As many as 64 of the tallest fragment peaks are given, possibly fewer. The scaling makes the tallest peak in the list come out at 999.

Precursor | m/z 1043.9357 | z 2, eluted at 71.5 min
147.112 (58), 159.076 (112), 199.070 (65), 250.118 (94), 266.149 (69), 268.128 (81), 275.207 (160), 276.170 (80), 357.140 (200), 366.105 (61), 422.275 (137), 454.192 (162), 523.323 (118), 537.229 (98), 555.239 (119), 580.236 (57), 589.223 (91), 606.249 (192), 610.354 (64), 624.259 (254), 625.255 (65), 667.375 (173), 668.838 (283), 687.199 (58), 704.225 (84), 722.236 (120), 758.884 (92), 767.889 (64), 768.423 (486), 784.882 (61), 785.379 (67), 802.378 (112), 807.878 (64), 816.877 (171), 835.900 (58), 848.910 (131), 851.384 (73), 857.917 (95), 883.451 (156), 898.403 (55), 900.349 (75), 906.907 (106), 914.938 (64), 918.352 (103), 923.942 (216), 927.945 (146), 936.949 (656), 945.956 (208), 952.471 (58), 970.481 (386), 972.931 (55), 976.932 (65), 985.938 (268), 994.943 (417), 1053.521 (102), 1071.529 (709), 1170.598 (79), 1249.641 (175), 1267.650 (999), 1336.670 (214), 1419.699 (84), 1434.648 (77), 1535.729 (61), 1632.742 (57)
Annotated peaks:
- y1, 147.11
- y2, 275.21
- y3, 422.28
- y4, 523.32
- y5, 610.35
- y6, 667.38
- y7, 768.42
- y8, 883.45
- y9, 970.48
- y10, 1071.53
- y11, 1170.60
- y12, 1267.65
- y13, 1434.65
- y15, 1632.74
- y15^2+, 816.88
- b2, 159.08
- y9-H2O, 952.47
- y10-H2O, 1053.52
- y12-H2O, 1249.64
- y13-H3PO4, 1336.67
- y13-H3PO4^2+, 668.84
- y15-H3PO4^2+, 767.89
- y15-H2O^2+, 807.88
- y16-H3PO4^2+, 851.38
- b4-H3PO4, 357.14
- b5-H3PO4, 454.19
- b6-H3PO4, 555.24
- b7-H3PO4, 722.24
- b9-H3PO4, 918.35
- precursor-H3PO4^2+, 994.94
- internal FK, 276.17
- internal S(ph)PT, 366.11
Candidates:
1. SAES(ph)PTS(ph)PVTSDTGSTFKK (99%)
Modified residues: phosphorylation on S4 and phosphorylation on S7
Formula: C81H133N21O39P2
Calculated monoisotopic mass: 2085.8545 Da
Intensity explained: 62%
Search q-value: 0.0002
Precursor neutral mass: 2085.857 Da

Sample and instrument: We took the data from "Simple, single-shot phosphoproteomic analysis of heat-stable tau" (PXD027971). The study covers Macaca mulatta and Rattus norvegicus. Recorded for this sample: material: dorsolateral prefrontal cortex; time: 25.3 years of age; age group: aged; extract: heat-stable fraction, TiO2 phosphopeptide enrichment. Cleavage enzyme: trypsin. Source instrument: Q Exactive.